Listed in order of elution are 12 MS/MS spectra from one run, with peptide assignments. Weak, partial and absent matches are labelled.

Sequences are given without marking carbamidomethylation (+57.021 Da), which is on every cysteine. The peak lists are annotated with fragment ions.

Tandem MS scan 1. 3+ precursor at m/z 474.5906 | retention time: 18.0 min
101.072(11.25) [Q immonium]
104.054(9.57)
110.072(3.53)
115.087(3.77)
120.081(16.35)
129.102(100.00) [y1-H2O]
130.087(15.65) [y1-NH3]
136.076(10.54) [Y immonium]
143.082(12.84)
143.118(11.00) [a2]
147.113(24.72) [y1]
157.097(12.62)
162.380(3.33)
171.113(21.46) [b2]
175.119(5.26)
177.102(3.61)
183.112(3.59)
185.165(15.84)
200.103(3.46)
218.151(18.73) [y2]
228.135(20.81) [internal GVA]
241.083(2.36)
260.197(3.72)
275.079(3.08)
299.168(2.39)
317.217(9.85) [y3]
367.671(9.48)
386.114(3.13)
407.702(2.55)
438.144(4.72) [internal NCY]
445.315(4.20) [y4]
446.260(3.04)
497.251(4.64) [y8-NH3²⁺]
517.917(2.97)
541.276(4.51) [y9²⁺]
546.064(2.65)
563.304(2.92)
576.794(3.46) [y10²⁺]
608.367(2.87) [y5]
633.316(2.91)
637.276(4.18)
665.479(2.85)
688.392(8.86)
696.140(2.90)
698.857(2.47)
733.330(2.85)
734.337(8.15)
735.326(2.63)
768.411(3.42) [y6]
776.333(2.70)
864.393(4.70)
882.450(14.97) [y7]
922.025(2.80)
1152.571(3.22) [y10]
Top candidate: IGVAAQNCYKVAK
Estimated confidence: firm
Chemical formula: C62H104N18O18S
Matched intensity: 62%
Bond coverage: 10 of 12
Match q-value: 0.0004
Residues the ladder does not order: I1-G2, A5-Q6

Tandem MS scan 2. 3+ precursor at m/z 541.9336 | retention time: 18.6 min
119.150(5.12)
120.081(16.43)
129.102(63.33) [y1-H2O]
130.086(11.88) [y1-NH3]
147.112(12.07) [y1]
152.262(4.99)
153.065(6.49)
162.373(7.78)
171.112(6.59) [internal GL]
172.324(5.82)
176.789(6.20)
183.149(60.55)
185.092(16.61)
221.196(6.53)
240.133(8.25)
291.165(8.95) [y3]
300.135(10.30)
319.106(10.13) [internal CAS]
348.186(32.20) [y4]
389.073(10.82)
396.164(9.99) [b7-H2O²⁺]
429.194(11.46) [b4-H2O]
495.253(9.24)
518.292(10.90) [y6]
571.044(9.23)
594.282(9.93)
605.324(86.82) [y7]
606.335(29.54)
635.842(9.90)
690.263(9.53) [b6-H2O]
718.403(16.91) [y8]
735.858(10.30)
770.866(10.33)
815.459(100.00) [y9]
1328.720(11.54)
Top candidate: KCASCTTPISGLGGSK
Estimated confidence: good
Chemical formula: C65H114N20O24S2
Matched intensity: 60%
Bond coverage: 7 of 15
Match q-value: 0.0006
Residues the ladder does not order: K1-T7, G11-L12, G14-S15

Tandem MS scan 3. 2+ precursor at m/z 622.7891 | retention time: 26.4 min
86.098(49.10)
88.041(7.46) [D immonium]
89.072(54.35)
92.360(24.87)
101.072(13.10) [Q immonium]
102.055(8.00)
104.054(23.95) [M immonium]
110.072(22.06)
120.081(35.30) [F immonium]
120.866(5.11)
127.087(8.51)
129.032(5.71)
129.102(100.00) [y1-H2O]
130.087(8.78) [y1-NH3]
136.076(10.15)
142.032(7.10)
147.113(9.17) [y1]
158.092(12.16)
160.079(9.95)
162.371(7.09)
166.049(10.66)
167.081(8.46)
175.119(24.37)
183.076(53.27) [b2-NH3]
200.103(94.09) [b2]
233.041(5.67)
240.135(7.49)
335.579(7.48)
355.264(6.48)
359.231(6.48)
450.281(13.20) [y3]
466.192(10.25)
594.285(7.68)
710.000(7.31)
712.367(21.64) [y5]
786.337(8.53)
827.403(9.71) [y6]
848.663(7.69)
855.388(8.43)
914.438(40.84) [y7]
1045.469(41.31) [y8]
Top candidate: AQMSDFDRFK
Estimated confidence: firm
Chemical formula: C54H81N15O17S
Matched intensity: 57%
Bond coverage: 6 of 9
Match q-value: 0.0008
Residues the ladder does not order: A1-Q2, F6-D7, R8-F9

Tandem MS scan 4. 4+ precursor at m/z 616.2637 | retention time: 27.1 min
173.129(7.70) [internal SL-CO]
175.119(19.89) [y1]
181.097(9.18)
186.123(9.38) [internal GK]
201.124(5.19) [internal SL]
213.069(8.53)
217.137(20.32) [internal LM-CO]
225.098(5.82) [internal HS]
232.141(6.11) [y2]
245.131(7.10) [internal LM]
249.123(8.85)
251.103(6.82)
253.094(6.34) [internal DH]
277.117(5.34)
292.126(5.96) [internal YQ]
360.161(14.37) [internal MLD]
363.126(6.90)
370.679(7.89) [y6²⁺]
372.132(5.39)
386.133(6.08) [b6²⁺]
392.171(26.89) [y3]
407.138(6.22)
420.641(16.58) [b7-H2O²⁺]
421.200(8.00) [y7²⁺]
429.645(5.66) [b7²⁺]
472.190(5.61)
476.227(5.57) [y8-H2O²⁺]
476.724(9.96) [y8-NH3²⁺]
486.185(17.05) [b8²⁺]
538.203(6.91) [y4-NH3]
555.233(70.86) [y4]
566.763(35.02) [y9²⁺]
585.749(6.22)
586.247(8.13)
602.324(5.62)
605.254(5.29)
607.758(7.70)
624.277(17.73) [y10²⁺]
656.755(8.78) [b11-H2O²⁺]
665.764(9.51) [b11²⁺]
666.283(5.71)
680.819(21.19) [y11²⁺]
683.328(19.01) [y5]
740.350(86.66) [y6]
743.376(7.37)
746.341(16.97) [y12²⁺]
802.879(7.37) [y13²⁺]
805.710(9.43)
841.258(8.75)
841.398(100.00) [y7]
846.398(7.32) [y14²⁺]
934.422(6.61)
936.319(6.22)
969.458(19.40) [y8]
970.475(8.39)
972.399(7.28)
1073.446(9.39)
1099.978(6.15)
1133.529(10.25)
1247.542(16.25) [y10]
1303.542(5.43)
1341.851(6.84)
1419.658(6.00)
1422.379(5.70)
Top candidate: CPTCDHSLMLDYQTGKYCGR
Estimated confidence: firm
Chemical formula: C101H156N30O34S4
Matched intensity: 76%
Bond coverage: 14 of 19
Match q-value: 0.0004
Residues the ladder does not order: C1-H6

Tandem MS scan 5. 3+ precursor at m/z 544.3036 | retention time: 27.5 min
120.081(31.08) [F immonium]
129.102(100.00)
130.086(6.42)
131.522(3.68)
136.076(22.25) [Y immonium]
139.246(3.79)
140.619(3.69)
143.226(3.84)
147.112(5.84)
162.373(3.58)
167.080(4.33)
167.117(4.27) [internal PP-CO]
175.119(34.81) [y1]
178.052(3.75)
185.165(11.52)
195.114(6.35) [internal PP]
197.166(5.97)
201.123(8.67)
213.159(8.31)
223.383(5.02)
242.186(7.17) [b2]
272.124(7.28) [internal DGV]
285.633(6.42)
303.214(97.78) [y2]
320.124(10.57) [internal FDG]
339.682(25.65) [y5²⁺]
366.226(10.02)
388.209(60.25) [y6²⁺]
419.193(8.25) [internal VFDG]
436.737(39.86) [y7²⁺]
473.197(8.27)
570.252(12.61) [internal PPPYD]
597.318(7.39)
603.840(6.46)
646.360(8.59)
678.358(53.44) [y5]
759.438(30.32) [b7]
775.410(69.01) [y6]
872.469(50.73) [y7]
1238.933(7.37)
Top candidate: LKVFDGVPPPYDKR
Estimated confidence: good
Chemical formula: C77H119N19O20
Matched intensity: 71%
Bond coverage: 6 of 13
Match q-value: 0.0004
Residues the ladder does not order: L1-K2, V3-V7, P10-D12

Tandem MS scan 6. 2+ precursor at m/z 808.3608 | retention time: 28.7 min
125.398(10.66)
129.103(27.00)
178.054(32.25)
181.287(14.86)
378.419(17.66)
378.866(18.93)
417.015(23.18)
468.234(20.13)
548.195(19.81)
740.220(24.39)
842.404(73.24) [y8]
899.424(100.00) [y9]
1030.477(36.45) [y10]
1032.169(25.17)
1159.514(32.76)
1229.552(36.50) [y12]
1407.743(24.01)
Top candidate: SGGGQAQMGPMGPMGPR
Estimated confidence: good
Chemical formula: C64H106N22O21S3
Matched intensity: 46%
Bond coverage: 4 of 16
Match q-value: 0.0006
Residues the ladder does not order: S1-Q5, A6-Q7, P10-R17

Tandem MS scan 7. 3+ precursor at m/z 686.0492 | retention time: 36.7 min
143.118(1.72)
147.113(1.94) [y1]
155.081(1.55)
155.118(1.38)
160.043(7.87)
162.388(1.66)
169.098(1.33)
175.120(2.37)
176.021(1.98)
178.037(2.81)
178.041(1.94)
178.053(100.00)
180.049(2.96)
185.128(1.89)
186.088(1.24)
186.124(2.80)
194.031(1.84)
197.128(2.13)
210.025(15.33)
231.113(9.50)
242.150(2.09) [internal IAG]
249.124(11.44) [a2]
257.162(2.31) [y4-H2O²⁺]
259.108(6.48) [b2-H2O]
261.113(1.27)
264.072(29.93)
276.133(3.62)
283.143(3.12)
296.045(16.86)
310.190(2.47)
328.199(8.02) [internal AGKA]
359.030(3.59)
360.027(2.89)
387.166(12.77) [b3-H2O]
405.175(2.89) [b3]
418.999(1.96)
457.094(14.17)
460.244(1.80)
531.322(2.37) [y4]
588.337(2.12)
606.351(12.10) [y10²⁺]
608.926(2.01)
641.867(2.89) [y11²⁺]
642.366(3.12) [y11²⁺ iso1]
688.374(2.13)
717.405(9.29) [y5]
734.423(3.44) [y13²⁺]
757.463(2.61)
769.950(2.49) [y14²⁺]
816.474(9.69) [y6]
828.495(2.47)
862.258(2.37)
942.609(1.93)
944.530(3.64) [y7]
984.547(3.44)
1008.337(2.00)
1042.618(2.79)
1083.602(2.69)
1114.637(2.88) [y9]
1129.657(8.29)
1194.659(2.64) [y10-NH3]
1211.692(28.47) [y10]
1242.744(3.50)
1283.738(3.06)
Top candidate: EFQIAGKAPGLQVWRVEK
Estimated confidence: firm
Chemical formula: C95H150N26O25
Matched intensity: 31%
Bond coverage: 11 of 17
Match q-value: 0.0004
Residues the ladder does not order: E1-Q3, G6-K7, G10-L11, R15-E17

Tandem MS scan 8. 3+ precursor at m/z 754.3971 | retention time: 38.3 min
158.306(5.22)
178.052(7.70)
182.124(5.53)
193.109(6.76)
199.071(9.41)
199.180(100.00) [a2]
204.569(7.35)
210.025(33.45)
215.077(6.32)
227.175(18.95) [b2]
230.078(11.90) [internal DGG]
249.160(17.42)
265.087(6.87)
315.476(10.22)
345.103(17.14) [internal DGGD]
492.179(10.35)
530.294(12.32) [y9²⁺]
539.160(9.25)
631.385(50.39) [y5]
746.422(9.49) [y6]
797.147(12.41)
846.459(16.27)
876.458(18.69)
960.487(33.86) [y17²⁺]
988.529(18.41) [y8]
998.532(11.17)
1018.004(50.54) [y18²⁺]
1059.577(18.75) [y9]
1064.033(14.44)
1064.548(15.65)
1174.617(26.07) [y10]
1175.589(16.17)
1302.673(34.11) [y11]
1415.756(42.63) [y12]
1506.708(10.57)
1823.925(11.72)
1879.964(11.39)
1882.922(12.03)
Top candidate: LLDGGDFKLQDALEDQRTVK
Estimated confidence: good
Chemical formula: C98H161N27O34
Matched intensity: 61%
Bond coverage: 9 of 19
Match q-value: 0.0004
Residues the ladder does not order: G4-K8, L13-E14, Q16-K20

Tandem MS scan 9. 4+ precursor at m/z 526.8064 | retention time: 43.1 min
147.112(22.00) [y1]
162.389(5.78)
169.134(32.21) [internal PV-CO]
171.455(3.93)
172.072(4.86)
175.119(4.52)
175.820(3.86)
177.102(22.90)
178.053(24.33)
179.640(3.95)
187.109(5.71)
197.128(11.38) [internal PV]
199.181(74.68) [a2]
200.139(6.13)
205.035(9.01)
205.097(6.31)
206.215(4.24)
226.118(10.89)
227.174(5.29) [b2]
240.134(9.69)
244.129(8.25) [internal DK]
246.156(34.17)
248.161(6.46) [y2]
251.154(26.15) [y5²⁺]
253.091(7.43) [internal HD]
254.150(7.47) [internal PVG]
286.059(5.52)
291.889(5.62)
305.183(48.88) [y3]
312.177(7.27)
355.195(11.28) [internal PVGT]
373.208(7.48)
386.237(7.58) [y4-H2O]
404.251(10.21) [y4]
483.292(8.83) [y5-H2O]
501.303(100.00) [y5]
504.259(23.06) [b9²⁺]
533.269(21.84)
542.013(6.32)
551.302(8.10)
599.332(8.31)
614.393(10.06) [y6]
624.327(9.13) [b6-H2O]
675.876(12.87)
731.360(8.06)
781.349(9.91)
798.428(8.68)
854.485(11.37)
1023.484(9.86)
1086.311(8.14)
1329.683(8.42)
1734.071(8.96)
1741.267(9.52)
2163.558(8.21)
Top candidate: LIDKDGIHDLEKLIPVGTK
Estimated confidence: good
Chemical formula: C95H162N24O29
Matched intensity: 56%
Bond coverage: 8 of 18
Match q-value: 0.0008
Residues the ladder does not order: D3-D9, L10-L13

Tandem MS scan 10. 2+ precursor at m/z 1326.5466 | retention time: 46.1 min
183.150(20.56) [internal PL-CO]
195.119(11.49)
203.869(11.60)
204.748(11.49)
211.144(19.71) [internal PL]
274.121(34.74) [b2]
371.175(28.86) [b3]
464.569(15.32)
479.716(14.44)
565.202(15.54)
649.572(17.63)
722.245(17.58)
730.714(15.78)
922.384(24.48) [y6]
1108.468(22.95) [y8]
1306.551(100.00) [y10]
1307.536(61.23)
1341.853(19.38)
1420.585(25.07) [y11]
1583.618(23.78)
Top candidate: ICPLFCDYYNPTGECEWHYK
Estimated confidence: good
Chemical formula: C120H162N28O35S3
Matched intensity: 54%
Bond coverage: 6 of 19
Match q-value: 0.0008
Residues the ladder does not order: I1-C2, L4-Y9, P11-T12, G13-E14, C15-K20

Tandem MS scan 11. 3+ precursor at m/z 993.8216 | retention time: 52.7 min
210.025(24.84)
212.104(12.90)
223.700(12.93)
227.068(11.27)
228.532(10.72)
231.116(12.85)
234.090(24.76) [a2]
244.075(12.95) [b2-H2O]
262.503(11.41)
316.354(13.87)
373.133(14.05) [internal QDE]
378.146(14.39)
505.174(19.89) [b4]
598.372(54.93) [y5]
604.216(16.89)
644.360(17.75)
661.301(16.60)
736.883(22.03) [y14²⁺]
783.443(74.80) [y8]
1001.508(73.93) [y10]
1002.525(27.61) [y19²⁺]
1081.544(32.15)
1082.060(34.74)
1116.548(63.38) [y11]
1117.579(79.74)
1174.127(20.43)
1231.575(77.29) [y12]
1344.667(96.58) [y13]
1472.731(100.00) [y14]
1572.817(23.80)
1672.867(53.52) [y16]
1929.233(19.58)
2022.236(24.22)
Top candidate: CTQDELAASAFLTVKLDDSMGGAPVQVR
Estimated confidence: good
Chemical formula: C126H207N35O44S2
Matched intensity: 64%
Bond coverage: 10 of 27
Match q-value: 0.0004
Residues the ladder does not order: C1-D4, E5-S9, A10-L12, T13-V14, S19-M20, G21-A23, P24-R28

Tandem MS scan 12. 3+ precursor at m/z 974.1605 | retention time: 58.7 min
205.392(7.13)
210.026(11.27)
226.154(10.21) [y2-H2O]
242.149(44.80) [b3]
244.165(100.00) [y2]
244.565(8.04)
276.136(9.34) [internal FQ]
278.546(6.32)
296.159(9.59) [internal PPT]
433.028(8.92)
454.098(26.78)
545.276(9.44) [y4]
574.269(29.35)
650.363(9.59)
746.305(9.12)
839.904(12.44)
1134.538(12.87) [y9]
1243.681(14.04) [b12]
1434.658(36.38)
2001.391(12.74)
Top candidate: GIAITTIKQGMEPPTFTGWFQAWDPK
Estimated confidence: tentative

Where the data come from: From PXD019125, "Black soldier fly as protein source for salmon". Species of origin: Salmo salar. Skin mucus soluble protein (20 µg in PBS, pH 8 with ammonium bicarbonate) digested with trypsin overnight; nanoLC (Ultimate 3000) coupled to Q Exactive LC-MS/MS; MaxQuant label-free (MaxLFQ) quantification against salmon proteome. Experimental condition: material: skin mucus; time: 7 weeks of feeding. Digestion: trypsin. Instrument: Q Exactive; fragmentation: HCD.